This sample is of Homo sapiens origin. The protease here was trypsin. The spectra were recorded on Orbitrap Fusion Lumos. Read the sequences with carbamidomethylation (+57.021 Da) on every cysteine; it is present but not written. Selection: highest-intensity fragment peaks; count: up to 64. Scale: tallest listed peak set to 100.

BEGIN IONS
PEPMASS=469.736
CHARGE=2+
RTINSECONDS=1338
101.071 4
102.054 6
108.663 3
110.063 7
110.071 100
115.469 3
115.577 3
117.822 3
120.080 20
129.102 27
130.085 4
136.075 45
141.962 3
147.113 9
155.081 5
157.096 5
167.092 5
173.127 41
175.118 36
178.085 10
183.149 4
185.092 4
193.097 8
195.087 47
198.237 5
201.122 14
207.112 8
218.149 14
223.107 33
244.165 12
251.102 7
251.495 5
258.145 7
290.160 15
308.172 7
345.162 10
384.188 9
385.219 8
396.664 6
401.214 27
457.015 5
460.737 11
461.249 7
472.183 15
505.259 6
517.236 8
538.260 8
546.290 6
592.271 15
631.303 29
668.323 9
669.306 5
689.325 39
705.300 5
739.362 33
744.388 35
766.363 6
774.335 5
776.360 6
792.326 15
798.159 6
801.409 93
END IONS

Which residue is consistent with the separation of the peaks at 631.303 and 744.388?
Gap of 113.085 observed, consistent with residue mass 113.084 for leucine or isoleucine (L/I).

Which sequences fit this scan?
HGLTEPER - 0.99

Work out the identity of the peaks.
immonium E at 102.054 | immonium H at 110.071 | a(2) at 167.092 | y(1) at 175.118 | b(2) at 195.087 | b(3)-H2O at 290.160 | b(3) at 308.172 | y(3)-NH3 at 384.188 | y(3) at 401.214 | prec-H2O²⁺ at 460.737 | b(5) at 538.260 | y(5) at 631.303 | y(6) at 744.388 | y(7) at 801.409